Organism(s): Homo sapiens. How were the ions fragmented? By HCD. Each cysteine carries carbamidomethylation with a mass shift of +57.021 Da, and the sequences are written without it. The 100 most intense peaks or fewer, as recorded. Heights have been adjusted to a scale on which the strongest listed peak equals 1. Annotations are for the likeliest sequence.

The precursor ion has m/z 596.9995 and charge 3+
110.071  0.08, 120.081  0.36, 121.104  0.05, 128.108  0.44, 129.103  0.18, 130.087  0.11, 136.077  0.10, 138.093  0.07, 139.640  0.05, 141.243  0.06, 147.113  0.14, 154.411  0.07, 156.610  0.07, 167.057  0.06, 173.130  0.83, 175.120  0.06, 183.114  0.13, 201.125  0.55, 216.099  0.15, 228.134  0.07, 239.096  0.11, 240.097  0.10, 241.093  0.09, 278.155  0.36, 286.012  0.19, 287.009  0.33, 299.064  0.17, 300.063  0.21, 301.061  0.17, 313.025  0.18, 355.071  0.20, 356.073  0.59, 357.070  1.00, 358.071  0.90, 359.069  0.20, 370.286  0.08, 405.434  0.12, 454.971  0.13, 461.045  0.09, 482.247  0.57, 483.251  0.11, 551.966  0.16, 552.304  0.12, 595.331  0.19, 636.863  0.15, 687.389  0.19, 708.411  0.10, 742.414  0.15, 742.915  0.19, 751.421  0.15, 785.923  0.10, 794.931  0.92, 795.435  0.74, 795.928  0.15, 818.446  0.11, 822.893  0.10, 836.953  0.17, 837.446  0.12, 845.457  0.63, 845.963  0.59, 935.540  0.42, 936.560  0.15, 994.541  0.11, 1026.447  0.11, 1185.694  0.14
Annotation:
mz,ion
147.113,y1
278.155,y2
482.247,y4
595.331,y5
708.411,y6
935.540,y8
1185.694,y10
636.863,y11^2
687.389,y12^2
751.421,y13^2
794.931,y14^2
845.457,y15^2
201.125,b2
129.103,y1-H2O
130.087,y1-NH3
742.414,y13-H2O^2
785.923,y14-H2O^2
836.953,y15-NH3^2
183.114,b2-H2O
173.130,a2
216.099,int. SQ
228.134,int. LN
110.071,imm H
120.081,imm F
483.251,y4 isotope
742.915,y13-H2O^2 isotope
795.435,y14^2 isotope
845.963,y15^2 isotope
Top hit: VTSQTSHLNLLLGFMK
Estimated probability: 0.99
Other candidates: none found
Theoretical neutral mass: 1787.9604 Da | Matched intensity: 55% | Bond coverage: 12 of 15 | Protein match: TNF receptor-associated factor 1 (TRAF1, Q13077) | Position in protein: 109-124 | Neutral mass: 1787.977 Da | Order taken from the database: H7-L8, N9-L10, G13-F14